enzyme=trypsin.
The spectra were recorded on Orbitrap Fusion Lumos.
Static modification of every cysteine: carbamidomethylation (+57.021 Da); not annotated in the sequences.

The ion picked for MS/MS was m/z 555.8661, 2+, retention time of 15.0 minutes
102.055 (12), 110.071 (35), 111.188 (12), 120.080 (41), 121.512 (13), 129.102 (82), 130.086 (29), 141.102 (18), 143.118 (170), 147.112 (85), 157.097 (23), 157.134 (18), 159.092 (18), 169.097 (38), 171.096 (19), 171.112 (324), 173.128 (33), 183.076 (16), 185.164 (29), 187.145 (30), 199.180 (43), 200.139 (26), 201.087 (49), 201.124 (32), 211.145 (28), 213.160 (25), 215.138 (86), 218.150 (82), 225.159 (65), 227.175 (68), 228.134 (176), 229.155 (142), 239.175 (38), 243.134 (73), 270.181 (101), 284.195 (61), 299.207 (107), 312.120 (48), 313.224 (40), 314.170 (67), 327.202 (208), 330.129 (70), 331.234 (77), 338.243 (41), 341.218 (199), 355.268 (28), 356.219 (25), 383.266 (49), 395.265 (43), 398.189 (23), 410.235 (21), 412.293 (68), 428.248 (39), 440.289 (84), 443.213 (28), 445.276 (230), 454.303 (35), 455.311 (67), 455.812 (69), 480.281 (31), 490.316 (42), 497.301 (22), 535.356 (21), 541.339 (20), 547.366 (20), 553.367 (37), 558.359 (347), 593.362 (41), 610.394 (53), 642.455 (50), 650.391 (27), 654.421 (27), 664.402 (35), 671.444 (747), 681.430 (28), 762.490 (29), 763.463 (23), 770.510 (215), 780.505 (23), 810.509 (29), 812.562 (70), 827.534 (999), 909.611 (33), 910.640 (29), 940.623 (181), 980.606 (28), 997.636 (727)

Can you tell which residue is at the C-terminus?
Lysine, written K.

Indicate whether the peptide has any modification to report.
No modification to report.

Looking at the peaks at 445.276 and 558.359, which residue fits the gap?
Measured gap 113.083 versus residue mass 113.084: a match to leucine or isoleucine (L/I).

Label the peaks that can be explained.
147.11 -> y1 +K | 218.15 -> y2 +A | 331.23 -> y3 +L | 445.28 -> y4 +N | 558.36 -> y5 +L | 671.44 -> y6 +I | 770.51 -> y7 +V | 827.53 -> y8 +G | 940.62 -> y9 +L | 997.64 -> y10 +G | 171.11 -> b2 +IG | 284.20 -> b3 +L | 341.22 -> b4 +G | 440.29 -> b5 +V | 553.37 -> b6 +I | 780.51 -> b8 +LN | 129.10 -> y1-H2O | 130.09 -> y1-NH3 | 200.14 -> y2-H2O | 201.12 -> y2-NH3 | 313.22 -> y3-H2O | 428.25 -> y4-NH3 | 541.34 -> y5-NH3 | 654.42 -> y6-NH3 | 810.51 -> y8-NH3 | 980.61 -> y10-NH3 | 535.36 -> b6-H2O | 762.49 -> b8-H2O | 763.46 -> b8-NH3 | 143.12 -> a2 | 412.29 -> a5 | 157.10 -> internal-GV | 185.16 -> internal-VI-CO | 199.18 -> internal-IL-CO | 213.16 -> internal-VI | 227.18 -> internal-IL | 228.13 -> internal-LN | 270.18 -> internal-LGV | 327.20 -> internal-GLGV | 383.27 -> internal-LGVI | 454.30 -> internal-ILNL

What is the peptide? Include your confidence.
IGLGVILNLAK (99%)

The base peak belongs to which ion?
That's y8 at m/z 827.534, in other words the last 8 residues (GVILNLAK), charge 1+.

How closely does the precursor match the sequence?
Error in ppm: +0.4 (calculated m/z 555.8659).